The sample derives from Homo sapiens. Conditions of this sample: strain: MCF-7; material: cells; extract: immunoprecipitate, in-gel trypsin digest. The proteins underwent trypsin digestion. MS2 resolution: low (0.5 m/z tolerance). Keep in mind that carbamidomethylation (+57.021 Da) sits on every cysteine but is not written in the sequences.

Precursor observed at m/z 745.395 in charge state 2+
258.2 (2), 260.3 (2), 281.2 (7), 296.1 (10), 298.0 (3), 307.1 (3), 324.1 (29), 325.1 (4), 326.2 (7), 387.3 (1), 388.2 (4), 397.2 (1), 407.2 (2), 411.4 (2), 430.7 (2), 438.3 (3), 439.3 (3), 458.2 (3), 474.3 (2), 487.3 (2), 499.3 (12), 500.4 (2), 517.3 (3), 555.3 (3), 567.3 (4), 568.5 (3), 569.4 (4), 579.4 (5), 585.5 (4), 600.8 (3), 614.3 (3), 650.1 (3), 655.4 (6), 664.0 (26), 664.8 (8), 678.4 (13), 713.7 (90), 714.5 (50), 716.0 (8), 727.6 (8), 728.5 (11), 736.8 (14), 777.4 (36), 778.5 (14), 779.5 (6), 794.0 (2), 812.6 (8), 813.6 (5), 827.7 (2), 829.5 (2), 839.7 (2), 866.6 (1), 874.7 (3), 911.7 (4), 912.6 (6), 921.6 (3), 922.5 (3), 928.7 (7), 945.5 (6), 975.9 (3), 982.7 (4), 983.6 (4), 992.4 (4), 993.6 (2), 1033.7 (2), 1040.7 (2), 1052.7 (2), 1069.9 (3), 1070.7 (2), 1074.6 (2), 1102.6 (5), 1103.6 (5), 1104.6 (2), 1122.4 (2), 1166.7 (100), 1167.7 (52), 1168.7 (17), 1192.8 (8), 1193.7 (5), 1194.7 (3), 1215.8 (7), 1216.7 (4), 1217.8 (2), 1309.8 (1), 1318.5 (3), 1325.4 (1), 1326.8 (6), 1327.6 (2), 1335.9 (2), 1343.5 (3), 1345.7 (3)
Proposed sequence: (+26.02)-HCPSAVVPVELQK (85%); else none of these (15%)
Calculated mass: 1488.7759 Da | Matched intensity: 46% | Backbone bonds with an ion: 9 of 12 | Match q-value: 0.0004 | Source protein: Constitutive coactivator of PPAR-gamma-like protein 1 (FAM120A, Q9NZB2) | Organism: Homo sapiens | Order taken from the database: P3-S4, P8-V9, Q12-K13
Identified fragments:
388.2	y3 +LQK
517.3	y4 +E
812.6	y7 +VPV
911.7	y8 +V
982.7	y9 +A
1166.7	y11 +PS
664.0	y12++ +C
324.1	b2 +(+26.02)-HC
579.4	b5 +PSA
678.4	b6 +V
777.4	b7 +V
1102.6	b10 +PVE
1215.8	b11 +L
499.3	y4-H2O
296.1	a2
778.5	b7 isotope
813.6	y7 isotope
1167.7	y11 isotope
1216.7	b11 isotope